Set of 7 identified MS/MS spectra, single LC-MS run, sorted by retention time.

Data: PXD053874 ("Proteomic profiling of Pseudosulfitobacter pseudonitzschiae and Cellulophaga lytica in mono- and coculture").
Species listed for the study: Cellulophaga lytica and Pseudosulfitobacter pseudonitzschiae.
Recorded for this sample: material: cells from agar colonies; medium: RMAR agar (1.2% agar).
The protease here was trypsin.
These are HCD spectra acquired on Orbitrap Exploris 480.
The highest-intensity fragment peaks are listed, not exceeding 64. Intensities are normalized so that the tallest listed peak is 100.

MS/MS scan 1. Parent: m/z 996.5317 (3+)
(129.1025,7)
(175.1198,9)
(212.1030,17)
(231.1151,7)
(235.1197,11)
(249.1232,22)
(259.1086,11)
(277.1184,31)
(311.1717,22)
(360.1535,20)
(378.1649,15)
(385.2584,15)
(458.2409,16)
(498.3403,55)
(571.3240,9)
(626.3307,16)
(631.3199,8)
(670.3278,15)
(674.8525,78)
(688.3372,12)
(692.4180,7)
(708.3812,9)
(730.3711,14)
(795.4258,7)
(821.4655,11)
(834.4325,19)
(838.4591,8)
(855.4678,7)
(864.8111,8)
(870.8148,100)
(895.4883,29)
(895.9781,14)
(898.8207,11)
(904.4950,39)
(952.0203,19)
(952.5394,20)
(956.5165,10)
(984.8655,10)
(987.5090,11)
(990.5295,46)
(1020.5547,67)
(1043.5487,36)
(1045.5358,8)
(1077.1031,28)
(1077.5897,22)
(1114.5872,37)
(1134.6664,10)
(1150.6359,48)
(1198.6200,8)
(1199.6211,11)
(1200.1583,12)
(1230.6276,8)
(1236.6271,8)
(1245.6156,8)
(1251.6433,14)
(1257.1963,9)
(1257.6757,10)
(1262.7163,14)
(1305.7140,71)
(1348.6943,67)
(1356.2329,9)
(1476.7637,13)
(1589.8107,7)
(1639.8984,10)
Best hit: EFTPNVFIHISLLQPHASTQNDLPIR 99%
Formula: C136H211N37O39; Explained intensity: 84%; Stretches of unproven order: E1-F2, S11-L12, Q20-D22, P24-I25
Annotation:
(129.1025,7) ?
(175.1198,9) y1
(212.1030,17) int. PN
(231.1151,7) ?
(235.1197,11) int. PH
(249.1232,22) a2
(259.1086,11) b2-H2O
(277.1184,31) b2
(311.1717,22) int. PNV
(360.1535,20) b3-H2O
(378.1649,15) b3
(385.2584,15) y3
(458.2409,16) int. PNVF
(498.3403,55) y4
(571.3240,9) int. PNVFI
(626.3307,16) y11++
(631.3199,8) ?
(670.3278,15) b6-H2O
(674.8525,78) y12++
(688.3372,12) b6
(692.4180,7) ?
(708.3812,9) int. PNVFIH
(730.3711,14) y13-NH3++
(795.4258,7) y14++
(821.4655,11) ?
(834.4325,19) ?
(838.4591,8) ?
(855.4678,7) y7
(864.8111,8) ?
(870.8148,100) y23+++
(895.4883,29) y16++
(895.9781,14) ?
(898.8207,11) ?
(904.4950,39) y24+++
(952.0203,19) y17++
(952.5394,20) ?
(956.5165,10) y8
(984.8655,10) ?
(987.5090,11) ?
(990.5295,46) p-H2O+++
(1020.5547,67) y18++
(1043.5487,36) y9
(1045.5358,8) ?
(1077.1031,28) y19++
(1077.5897,22) ?
(1114.5872,37) y10
(1134.6664,10) ?
(1150.6359,48) y20++
(1198.6200,8) b10
(1199.6211,11) b10 isotope
(1200.1583,12) y21++
(1230.6276,8) ?
(1236.6271,8) b22-H2O++
(1245.6156,8) b22++
(1251.6433,14) y11
(1257.1963,9) y22++
(1257.6757,10) ?
(1262.7163,14) ?
(1305.7140,71) y23++
(1348.6943,67) y12
(1356.2329,9) y24++
(1476.7637,13) y13
(1589.8107,7) y14
(1639.8984,10) b14

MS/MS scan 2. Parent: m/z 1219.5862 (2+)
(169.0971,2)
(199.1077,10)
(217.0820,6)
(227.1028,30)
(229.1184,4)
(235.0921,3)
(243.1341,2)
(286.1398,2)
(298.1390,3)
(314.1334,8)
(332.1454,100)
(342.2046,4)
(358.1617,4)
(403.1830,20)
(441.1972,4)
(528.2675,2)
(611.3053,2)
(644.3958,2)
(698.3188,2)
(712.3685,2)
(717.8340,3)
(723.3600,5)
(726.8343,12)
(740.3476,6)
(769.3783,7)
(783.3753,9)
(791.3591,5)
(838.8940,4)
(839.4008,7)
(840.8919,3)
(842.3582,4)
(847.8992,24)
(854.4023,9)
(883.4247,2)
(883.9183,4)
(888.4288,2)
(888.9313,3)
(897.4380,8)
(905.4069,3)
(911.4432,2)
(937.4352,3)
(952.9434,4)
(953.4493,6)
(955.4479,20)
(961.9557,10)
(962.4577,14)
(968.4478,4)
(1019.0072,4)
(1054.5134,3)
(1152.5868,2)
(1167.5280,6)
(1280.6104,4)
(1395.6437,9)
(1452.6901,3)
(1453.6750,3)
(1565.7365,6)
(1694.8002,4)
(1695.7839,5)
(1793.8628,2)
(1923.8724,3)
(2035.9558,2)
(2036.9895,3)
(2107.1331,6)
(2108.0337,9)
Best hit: LGC[+71.0371]QIHMTPDLDGLEVELAPES 90%
Annotation:
(169.0971,2) int. AP
(199.1077,10) int. TP
(217.0820,6) y2-H2O
(227.1028,30) int. PE
(229.1184,4) int. DL
(235.0921,3) y2
(243.1341,2) int. LE
(286.1398,2) int. LDG
(298.1390,3) int. APE
(314.1334,8) y3-H2O
(332.1454,100) y3
(342.2046,4) int. LEV
(358.1617,4) int. EVE
(403.1830,20) y4
(441.1972,4) int. PDLD
(528.2675,2) ?
(611.3053,2) int. PDLDGL
(644.3958,2) ?
(698.3188,2) b12++
(712.3685,2) ?
(717.8340,3) b13-H2O++
(723.3600,5) b6
(726.8343,12) b13++
(740.3476,6) ?
(769.3783,7) ?
(783.3753,9) b14++
(791.3591,5) ?
(838.8940,4) b15-H2O++
(839.4008,7) b15-H2O++ isotope
(840.8919,3) ?
(842.3582,4) ?
(847.8992,24) b15++
(854.4023,9) b7
(883.4247,2) ?
(883.9183,4) ?
(888.4288,2) b16-H2O++
(888.9313,3) b16-H2O++ isotope
(897.4380,8) b16++
(905.4069,3) ?
(911.4432,2) ?
(937.4352,3) b8-H2O
(952.9434,4) b17-H2O++
(953.4493,6) b17-NH3++
(955.4479,20) b8
(961.9557,10) b17++
(962.4577,14) b17++ isotope
(968.4478,4) ?
(1019.0072,4) ?
(1054.5134,3) ?
(1152.5868,2) ?
(1167.5280,6) b10
(1280.6104,4) b11
(1395.6437,9) b12
(1452.6901,3) ?
(1453.6750,3) ?
(1565.7365,6) b14
(1694.8002,4) b15
(1695.7839,5) ?
(1793.8628,2) b16
(1923.8724,3) ?
(2035.9558,2) ?
(2036.9895,3) ?
(2107.1331,6) ?
(2108.0337,9) ?

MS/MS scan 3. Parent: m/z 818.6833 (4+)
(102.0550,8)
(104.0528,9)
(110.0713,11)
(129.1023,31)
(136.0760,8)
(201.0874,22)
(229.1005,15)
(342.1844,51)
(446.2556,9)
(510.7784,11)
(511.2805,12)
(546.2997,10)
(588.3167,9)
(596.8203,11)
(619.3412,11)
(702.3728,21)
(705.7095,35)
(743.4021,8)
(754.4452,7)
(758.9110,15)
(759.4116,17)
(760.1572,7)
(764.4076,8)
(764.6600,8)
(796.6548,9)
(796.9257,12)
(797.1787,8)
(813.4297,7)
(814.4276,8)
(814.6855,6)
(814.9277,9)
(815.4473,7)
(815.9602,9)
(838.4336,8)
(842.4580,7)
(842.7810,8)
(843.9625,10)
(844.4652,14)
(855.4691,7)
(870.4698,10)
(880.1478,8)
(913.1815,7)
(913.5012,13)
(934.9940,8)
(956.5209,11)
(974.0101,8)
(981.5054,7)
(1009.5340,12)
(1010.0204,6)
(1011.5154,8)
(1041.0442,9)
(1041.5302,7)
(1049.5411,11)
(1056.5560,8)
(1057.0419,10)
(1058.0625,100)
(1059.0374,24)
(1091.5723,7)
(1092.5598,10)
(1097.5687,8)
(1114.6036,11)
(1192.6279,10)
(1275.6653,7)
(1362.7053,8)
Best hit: KIGQVVEHEATPNILGMVNKVEHLVSTEEA 90%
Formula: C142H235N39O47S; Explained intensity: 28%; Stretches of unproven order: K1-E7, P12-N13, M17-A30
Annotation:
(102.0550,8) Imm-E
(104.0528,9) Imm-M
(110.0713,11) Imm-H
(129.1023,31) ?
(136.0760,8) ?
(201.0874,22) y2-H2O
(229.1005,15) ?
(342.1844,51) ?
(446.2556,9) b8++
(510.7784,11) b9++
(511.2805,12) b9++ isotope
(546.2997,10) b10++
(588.3167,9) ?
(596.8203,11) b11++
(619.3412,11) ?
(702.3728,21) b13++
(705.7095,35) ?
(743.4021,8) ?
(754.4452,7) b7
(758.9110,15) b14++
(759.4116,17) b14++ isotope
(760.1572,7) ?
(764.4076,8) ?
(764.6600,8) ?
(796.6548,9) ?
(796.9257,12) ?
(797.1787,8) ?
(813.4297,7) ?
(814.4276,8) p-NH3++++
(814.6855,6) p-NH3++++ isotope
(814.9277,9) ?
(815.4473,7) b15++
(815.9602,9) ?
(838.4336,8) ?
(842.4580,7) ?
(842.7810,8) ?
(843.9625,10) b16++
(844.4652,14) b16++ isotope
(855.4691,7) ?
(870.4698,10) ?
(880.1478,8) ?
(913.1815,7) ?
(913.5012,13) ?
(934.9940,8) y17++
(956.5209,11) ?
(974.0101,8) ?
(981.5054,7) ?
(1009.5340,12) ?
(1010.0204,6) ?
(1011.5154,8) ?
(1041.0442,9) ?
(1041.5302,7) ?
(1049.5411,11) ?
(1056.5560,8) ?
(1057.0419,10) ?
(1058.0625,100) ?
(1059.0374,24) ?
(1091.5723,7) ?
(1092.5598,10) ?
(1097.5687,8) ?
(1114.6036,11) ?
(1192.6279,10) b11
(1275.6653,7) ?
(1362.7053,8) ?
Apparently also in the isolation window: MPIPAGTIAELSGYVTHVGNTSLK (3+), giving b2 = 229.10, b3 = 342.18, y6 = 619.34, y8 = 855.47, y9 = 956.52, b10 = 981.51, y12 = 1275.67, y13 = 1362.71

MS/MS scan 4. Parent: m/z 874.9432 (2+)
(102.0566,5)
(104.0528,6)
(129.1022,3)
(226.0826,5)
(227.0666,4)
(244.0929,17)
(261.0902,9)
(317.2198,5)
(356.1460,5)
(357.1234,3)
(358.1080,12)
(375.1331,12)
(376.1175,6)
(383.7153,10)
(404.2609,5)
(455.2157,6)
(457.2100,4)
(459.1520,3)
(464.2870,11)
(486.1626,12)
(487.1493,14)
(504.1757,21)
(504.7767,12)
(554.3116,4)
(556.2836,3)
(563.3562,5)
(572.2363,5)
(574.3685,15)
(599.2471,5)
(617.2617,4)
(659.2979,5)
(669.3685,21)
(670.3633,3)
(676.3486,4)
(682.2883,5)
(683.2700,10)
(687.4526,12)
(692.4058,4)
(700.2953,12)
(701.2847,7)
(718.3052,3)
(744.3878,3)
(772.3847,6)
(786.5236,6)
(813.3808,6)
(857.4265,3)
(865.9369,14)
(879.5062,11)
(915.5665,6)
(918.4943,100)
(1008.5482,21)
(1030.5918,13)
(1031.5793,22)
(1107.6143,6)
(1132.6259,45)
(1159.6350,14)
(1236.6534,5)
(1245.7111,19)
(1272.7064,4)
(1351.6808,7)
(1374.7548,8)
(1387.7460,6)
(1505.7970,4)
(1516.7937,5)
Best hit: QDMEITIPEEVFGIK 99%
Formula: C78H125N17O26S; Explained intensity: 63%; Stretches of unproven order: Q1-D2, P8-E9, G13-K15
Annotation:
(102.0566,5) Imm-E
(104.0528,6) Imm-M
(129.1022,3) y1-H2O
(226.0826,5) b2-H2O
(227.0666,4) b2-NH3
(244.0929,17) b2
(261.0902,9) int. ME
(317.2198,5) y3
(356.1460,5) int. PEE
(357.1234,3) b3-H2O
(358.1080,12) b3-NH3
(375.1331,12) b3
(376.1175,6) int. DME
(383.7153,10) ?
(404.2609,5) ?
(455.2157,6) int. PEEV
(457.2100,4) ?
(459.1520,3) ?
(464.2870,11) y4
(486.1626,12) b4-H2O
(487.1493,14) b4-NH3
(504.1757,21) b4
(504.7767,12) ?
(554.3116,4) ?
(556.2836,3) ?
(563.3562,5) y5
(572.2363,5) ?
(574.3685,15) ?
(599.2471,5) b5-H2O
(617.2617,4) b5
(659.2979,5) ?
(669.3685,21) ?
(670.3633,3) ?
(676.3486,4) ?
(682.2883,5) ?
(683.2700,10) ?
(687.4526,12) ?
(692.4058,4) y6
(700.2953,12) b6-H2O
(701.2847,7) b6-NH3
(718.3052,3) b6
(744.3878,3) ?
(772.3847,6) ?
(786.5236,6) ?
(813.3808,6) b7-H2O
(857.4265,3) ?
(865.9369,14) p-H2O++
(879.5062,11) ?
(915.5665,6) ?
(918.4943,100) y8
(1008.5482,21) ?
(1030.5918,13) ?
(1031.5793,22) y9
(1107.6143,6) ?
(1132.6259,45) y10
(1159.6350,14) ?
(1236.6534,5) ?
(1245.7111,19) y11
(1272.7064,4) ?
(1351.6808,7) ?
(1374.7548,8) y12
(1387.7460,6) ?
(1505.7970,4) y13
(1516.7937,5) ?
Apparently also in the isolation window: NVRGELPLEVEDLEDEVLGLKTR (3+), giving y3 = 404.26, b5 = 556.28, y5 = 574.37, b6 = 669.37, y6 = 687.45, y7 = 786.52, b8 = 879.51, y8 = 915.57, b9 = 1008.55, y9 = 1030.59, b10 = 1107.61, y10 = 1159.64, b11 = 1236.65, b12 = 1351.68, y12 = 1387.75, y13 = 1516.79

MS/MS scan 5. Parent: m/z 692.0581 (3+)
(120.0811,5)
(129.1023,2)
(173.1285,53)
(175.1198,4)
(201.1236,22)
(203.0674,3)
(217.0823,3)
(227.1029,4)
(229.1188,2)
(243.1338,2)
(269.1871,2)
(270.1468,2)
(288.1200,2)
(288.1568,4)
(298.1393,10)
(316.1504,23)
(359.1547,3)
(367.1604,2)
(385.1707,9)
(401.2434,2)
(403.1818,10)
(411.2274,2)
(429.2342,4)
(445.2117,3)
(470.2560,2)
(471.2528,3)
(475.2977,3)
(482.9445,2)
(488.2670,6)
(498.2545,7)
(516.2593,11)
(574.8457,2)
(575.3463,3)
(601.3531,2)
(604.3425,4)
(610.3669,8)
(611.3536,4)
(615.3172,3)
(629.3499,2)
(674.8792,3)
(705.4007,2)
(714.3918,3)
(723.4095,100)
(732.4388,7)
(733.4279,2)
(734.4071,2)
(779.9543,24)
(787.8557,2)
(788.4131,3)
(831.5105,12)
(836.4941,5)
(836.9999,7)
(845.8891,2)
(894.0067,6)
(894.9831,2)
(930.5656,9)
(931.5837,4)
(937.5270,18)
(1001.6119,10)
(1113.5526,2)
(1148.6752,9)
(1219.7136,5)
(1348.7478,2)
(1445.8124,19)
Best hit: SLSDLLPEAFAVVKETAKR 99%
Formula: C93H156N24O29; Explained intensity: 89%; Stretches of unproven order: S1-L2, T16-K18
Annotation:
(120.0811,5) Imm-F
(129.1023,2) ?
(173.1285,53) a2
(175.1198,4) y1
(201.1236,22) b2
(203.0674,3) int. SD
(217.0823,3) ?
(227.1029,4) int. PE
(229.1188,2) int. DL
(243.1338,2) ?
(269.1871,2) ?
(270.1468,2) b3-H2O
(288.1200,2) ?
(288.1568,4) b3
(298.1393,10) int. PEA
(316.1504,23) int. LSD
(359.1547,3) ?
(367.1604,2) ?
(385.1707,9) b4-H2O
(401.2434,2) ?
(403.1818,10) b4
(411.2274,2) int. LPEA
(429.2342,4) int. LSDL
(445.2117,3) int. PEAF
(470.2560,2) ?
(471.2528,3) ?
(475.2977,3) y4
(482.9445,2) ?
(488.2670,6) ?
(498.2545,7) b5-H2O
(516.2593,11) b5
(574.8457,2) y10++
(575.3463,3) y10++ isotope
(601.3531,2) y11-H2O++
(604.3425,4) y5
(610.3669,8) y11++
(611.3536,4) ?
(615.3172,3) int. PEAFAV
(629.3499,2) b6
(674.8792,3) y12++
(705.4007,2) ?
(714.3918,3) y13-H2O++
(723.4095,100) y13++
(732.4388,7) y6
(733.4279,2) ?
(734.4071,2) ?
(779.9543,24) y14++
(787.8557,2) ?
(788.4131,3) ?
(831.5105,12) y7
(836.4941,5) y15++
(836.9999,7) y15++ isotope
(845.8891,2) ?
(894.0067,6) y16++
(894.9831,2) ?
(930.5656,9) y8
(931.5837,4) ?
(937.5270,18) y17++
(1001.6119,10) y9
(1113.5526,2) ?
(1148.6752,9) y10
(1219.7136,5) y11
(1348.7478,2) y12
(1445.8124,19) y13

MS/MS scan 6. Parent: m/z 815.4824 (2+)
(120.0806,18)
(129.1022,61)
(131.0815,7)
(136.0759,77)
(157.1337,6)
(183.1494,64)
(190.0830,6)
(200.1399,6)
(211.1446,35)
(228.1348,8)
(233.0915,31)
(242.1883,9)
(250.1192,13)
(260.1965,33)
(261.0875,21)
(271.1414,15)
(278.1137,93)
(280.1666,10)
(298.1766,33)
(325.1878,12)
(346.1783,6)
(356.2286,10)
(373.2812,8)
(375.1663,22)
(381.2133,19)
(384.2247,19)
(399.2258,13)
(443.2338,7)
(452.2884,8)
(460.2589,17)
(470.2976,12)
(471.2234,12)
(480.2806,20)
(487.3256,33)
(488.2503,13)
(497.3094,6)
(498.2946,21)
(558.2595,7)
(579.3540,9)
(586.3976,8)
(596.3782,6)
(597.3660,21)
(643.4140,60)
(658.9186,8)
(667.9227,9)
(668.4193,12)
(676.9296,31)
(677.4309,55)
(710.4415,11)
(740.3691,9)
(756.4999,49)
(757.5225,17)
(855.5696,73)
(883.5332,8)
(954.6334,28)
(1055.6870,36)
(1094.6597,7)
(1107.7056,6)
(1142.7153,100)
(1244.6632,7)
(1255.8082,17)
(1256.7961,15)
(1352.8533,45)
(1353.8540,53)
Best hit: YNPLSTVVLGVNLKL 99%
Formula: C76H128N18O21; Explained intensity: 75%; Stretches of unproven order: Y1-N2, K14-L15
Annotation:
(120.0806,18) ?
(129.1022,61) ?
(131.0815,7) ?
(136.0759,77) Imm-Y
(157.1337,6) ?
(183.1494,64) int. PL-CO
(190.0830,6) ?
(200.1399,6) int. NL-CO
(211.1446,35) int. PL
(228.1348,8) int. NL
(233.0915,31) ?
(242.1883,9) y2-H2O
(250.1192,13) a2
(260.1965,33) y2
(261.0875,21) b2-NH3
(271.1414,15) int. GVN
(278.1137,93) b2
(280.1666,10) int. PLS-H2O
(298.1766,33) int. PLS
(325.1878,12) int. NPL
(346.1783,6) ?
(356.2286,10) int. NLK
(373.2812,8) y3
(375.1663,22) b3
(381.2133,19) ?
(384.2247,19) int. LGVN
(399.2258,13) int. PLST
(443.2338,7) ?
(452.2884,8) ?
(460.2589,17) a4
(470.2976,12) y4-NH3
(471.2234,12) b4-NH3
(480.2806,20) ?
(487.3256,33) y4
(488.2503,13) b4
(497.3094,6) ?
(498.2946,21) int. PLSTV
(558.2595,7) b5-NH3
(579.3540,9) ?
(586.3976,8) y5
(596.3782,6) ?
(597.3660,21) ?
(643.4140,60) y6
(658.9186,8) ?
(667.9227,9) y13-H2O++
(668.4193,12) y13-NH3++
(676.9296,31) y13++
(677.4309,55) ?
(710.4415,11) ?
(740.3691,9) ?
(756.4999,49) y7
(757.5225,17) ?
(855.5696,73) y8
(883.5332,8) ?
(954.6334,28) y9
(1055.6870,36) y10
(1094.6597,7) ?
(1107.7056,6) ?
(1142.7153,100) y11
(1244.6632,7) ?
(1255.8082,17) y12
(1256.7961,15) ?
(1352.8533,45) y13
(1353.8540,53) y13 isotope

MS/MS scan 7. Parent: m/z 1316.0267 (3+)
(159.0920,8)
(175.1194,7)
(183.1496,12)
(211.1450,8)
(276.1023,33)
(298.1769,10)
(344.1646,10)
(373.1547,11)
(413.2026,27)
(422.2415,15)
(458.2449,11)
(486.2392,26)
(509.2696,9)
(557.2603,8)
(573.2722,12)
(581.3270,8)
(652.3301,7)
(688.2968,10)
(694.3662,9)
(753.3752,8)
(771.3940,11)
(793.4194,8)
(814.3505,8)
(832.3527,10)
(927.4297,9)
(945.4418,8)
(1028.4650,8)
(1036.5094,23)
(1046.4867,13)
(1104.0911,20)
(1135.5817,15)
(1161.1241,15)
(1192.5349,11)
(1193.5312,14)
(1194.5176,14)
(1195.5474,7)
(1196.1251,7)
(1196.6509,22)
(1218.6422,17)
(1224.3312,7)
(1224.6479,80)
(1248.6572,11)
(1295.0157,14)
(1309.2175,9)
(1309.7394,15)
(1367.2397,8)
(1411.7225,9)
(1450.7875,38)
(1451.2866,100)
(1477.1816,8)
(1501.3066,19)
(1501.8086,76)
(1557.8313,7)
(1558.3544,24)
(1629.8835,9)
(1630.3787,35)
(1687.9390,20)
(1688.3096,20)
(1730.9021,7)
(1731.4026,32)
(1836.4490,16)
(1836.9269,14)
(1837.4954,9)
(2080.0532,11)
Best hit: AGM[Oxidation]PLSDGSITPADILAIKGPSAVQQYLVNEVQEVYR 90%
Formula: C174H281N45O57S; Explained intensity: 48%; Stretches of unproven order: A1-M3, G8-S9, P12-D14, A17-I18, K19-Q26, N30-E31, V32-Y36
Annotation:
(159.0920,8) ?
(175.1194,7) y1
(183.1496,12) ?
(211.1450,8) ?
(276.1023,33) b3
(298.1769,10) int. PLS
(344.1646,10) ?
(373.1547,11) b4
(413.2026,27) int. PLSD
(422.2415,15) b5-CH4SO
(458.2449,11) a5
(486.2392,26) b5
(509.2696,9) b6-CH4SO
(557.2603,8) int. PLSDGS
(573.2722,12) b6
(581.3270,8) int. PADILA
(652.3301,7) ?
(688.2968,10) b7
(694.3662,9) ?
(753.3752,8) ?
(771.3940,11) ?
(793.4194,8) y6
(814.3505,8) b9-H2O
(832.3527,10) b9
(927.4297,9) b10-H2O
(945.4418,8) b10
(1028.4650,8) b11-H2O
(1036.5094,23) y8
(1046.4867,13) b11
(1104.0911,20) y19++
(1135.5817,15) y9
(1161.1241,15) ?
(1192.5349,11) ?
(1193.5312,14) ?
(1194.5176,14) ?
(1195.5474,7) ?
(1196.1251,7) y21++
(1196.6509,22) ?
(1218.6422,17) ?
(1224.3312,7) ?
(1224.6479,80) ?
(1248.6572,11) y10
(1295.0157,14) ?
(1309.2175,9) y23++
(1309.7394,15) ?
(1367.2397,8) ?
(1411.7225,9) y11
(1450.7875,38) y26++
(1451.2866,100) y26++ isotope
(1477.1816,8) ?
(1501.3066,19) y27++
(1501.8086,76) ?
(1557.8313,7) y28++
(1558.3544,24) ?
(1629.8835,9) y30++
(1630.3787,35) ?
(1687.9390,20) ?
(1688.3096,20) ?
(1730.9021,7) y32++
(1731.4026,32) ?
(1836.4490,16) ?
(1836.9269,14) ?
(1837.4954,9) ?
(2080.0532,11) ?